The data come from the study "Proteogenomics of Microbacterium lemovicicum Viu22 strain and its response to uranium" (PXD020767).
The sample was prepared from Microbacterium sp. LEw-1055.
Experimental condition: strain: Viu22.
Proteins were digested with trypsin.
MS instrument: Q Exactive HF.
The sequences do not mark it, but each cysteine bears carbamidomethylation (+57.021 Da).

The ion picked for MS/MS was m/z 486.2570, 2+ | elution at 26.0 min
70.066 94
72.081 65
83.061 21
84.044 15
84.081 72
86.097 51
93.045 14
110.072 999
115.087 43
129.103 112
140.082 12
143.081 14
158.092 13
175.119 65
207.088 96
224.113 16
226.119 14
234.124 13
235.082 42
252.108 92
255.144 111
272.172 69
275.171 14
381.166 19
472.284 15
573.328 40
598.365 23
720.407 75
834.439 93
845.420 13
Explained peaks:
ion	m/z
Imm-P	70.066
Imm-L/I	86.097
Imm-H	110.072
y1-17	158.092
y1	175.119
a2	224.113
b2-17	235.082
b2	252.108
y2-17	255.144
y2	272.172
b3-18	381.166
y4	472.284
y5	573.328
y6	720.407
y7	834.439
Best candidate: HNFTSIPR [high, 99%]
Modifications: none
Formula: C43H66N14O12
Calculated monoisotopic mass: 970.4985 Da
Precursor error: +1.0 ppm
Matched intensity: 77%
Bonds covered: 6 of 7
Measured neutral mass: 970.499 Da